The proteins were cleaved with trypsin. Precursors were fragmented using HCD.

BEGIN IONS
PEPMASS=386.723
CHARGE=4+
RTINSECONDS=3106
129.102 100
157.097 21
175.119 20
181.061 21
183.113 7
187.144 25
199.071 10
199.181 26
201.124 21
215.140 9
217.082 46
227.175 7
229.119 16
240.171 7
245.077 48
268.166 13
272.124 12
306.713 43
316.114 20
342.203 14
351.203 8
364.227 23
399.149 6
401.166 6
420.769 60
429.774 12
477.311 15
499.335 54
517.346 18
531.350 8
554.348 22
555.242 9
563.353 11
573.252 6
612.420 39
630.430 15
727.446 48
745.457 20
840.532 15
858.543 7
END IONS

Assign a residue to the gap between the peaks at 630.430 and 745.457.
The peaks are 115.027 apart, matching aspartate (D) with residue mass 115.027.

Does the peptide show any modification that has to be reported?
No.

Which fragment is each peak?
175.119: y(1); 517.346: y(4); 630.430: y(5); 745.457: y(6); 858.543: y(7); 429.774: y(7)++; 157.097: b(2); 272.124: b(3); 401.166: b(4); 573.252: b(6); 499.335: y(4)-H2O; 612.420: y(5)-H2O; 306.713: y(5)-H2O++; 727.446: y(6)-H2O; 364.227: y(6)-H2O++; 840.532: y(7)-H2O; 420.769: y(7)-H2O++; 477.311: y(8)-H2O++; 563.353: y(10)-H2O++; 555.242: b(6)-H2O; 129.102: a(2); 187.144: internal TI-CO; 199.181: internal II-CO; 201.124: internal ID-CO; 215.140: internal TI; 217.082: internal DE-CO; 227.175: internal II; 229.119: internal ID; 245.077: internal DE; 316.114: internal DEA; 342.203: internal IID

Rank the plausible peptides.
GVDEATIIDILTKR, 99%

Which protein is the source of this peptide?
Annexin A1 (ANXA1, P04083), residues 59 to 72.

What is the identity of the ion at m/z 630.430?
The signal at m/z 630.430 is annotated y(5): the last 5 residues (ILTKR), charge 1+.